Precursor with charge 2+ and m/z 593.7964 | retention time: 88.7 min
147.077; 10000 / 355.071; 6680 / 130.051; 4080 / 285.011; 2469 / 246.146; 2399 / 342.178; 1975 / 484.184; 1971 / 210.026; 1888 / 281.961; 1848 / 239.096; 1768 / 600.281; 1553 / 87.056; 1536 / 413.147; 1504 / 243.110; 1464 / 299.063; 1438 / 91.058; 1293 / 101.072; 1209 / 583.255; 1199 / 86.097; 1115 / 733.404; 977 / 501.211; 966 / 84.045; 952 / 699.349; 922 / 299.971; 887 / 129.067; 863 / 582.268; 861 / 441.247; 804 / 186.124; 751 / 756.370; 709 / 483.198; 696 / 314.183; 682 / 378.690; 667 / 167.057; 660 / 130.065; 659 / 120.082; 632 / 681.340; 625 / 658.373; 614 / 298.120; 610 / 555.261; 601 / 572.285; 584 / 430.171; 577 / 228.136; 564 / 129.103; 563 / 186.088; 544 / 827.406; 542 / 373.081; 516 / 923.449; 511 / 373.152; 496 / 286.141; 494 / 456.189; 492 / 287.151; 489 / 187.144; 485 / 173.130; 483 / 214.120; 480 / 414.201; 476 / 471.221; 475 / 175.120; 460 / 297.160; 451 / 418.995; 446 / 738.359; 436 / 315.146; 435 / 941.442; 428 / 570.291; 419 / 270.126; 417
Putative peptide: QWDAVVGANVQ, probability 0.99
Formula: C52H79N15O17
Monoisotopic mass: 1185.5778 Da
Precursor error: +0.3 ppm
Bonds covered: 9 of 10
Precursor neutral mass: 1185.578 Da
Assignments: 147.077 (y1); 130.051 (y1-NH3); 246.146 (y2); 342.178 (y3-H2O); 484.184 (b4-NH3); 600.281 (b5); 87.056 (imm. N); 413.147 (b3-NH3); 243.110 (int. GAN); 101.072 (a1); 583.255 (b5-NH3); 501.211 (b4); 84.045 (imm. Q-NH3); 699.349 (b6); 129.067 (y1-H2O); 582.268 (b5-H2O); 186.124 (int. NV-CO); 756.370 (b7); 483.198 (b4-H2O); 681.340 (b6-H2O); 298.120 (b2-NH3); 572.285 (a5); 430.171 (b3); 228.136 (y2-H2O); 186.088 (int. AN); 827.406 (b8); 923.449 (b9-H2O); 373.152 (int. WDA); 286.141 (int. DAV); 287.151 (a2); 214.120 (int. NV); 414.201 (y4-NH3); 471.221 (y5-NH3); 738.359 (b7-H2O); 315.146 (b2); 941.442 (b9); 570.291 (y6-NH3)

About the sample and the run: For digestion, trypsin was used. Instrument used: Q Exactive.